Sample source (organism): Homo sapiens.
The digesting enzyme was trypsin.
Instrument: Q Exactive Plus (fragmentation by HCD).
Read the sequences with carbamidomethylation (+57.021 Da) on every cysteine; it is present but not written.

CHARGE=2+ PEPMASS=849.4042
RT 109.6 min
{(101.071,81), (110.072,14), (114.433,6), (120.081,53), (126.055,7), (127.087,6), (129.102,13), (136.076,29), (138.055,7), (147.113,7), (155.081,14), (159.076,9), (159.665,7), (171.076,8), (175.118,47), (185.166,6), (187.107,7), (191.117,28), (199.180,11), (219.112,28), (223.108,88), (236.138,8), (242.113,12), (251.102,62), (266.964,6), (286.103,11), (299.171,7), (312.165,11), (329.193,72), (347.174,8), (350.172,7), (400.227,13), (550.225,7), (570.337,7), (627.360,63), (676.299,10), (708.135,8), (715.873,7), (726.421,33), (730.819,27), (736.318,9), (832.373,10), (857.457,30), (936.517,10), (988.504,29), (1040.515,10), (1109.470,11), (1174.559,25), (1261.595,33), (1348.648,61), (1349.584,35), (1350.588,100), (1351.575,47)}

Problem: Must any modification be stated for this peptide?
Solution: None to report.

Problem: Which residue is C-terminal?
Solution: R, arginine.

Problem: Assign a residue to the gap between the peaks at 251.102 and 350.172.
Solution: The gap amounts to 99.070; the matching residue is valine (V) at residue mass 99.068.

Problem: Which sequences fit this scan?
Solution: SYVSSGEMMVGGLAPGR
Confidence in the match: 99%

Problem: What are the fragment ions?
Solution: y1 175.118 | y3 329.193 | y4 400.227 | y6 570.337 | y7 627.360 | y8 726.421 | y9 857.457 | y10 988.504 | y12 1174.559 | y13 1261.595 | y14 1348.648 | b2 251.102 | b3 350.172 | y3-NH3 312.165 | a2 223.108 | PG-CO internal 127.087 | PG internal 155.081 | VS internal 187.107 | GGLA internal 299.171 | immonium Y 136.076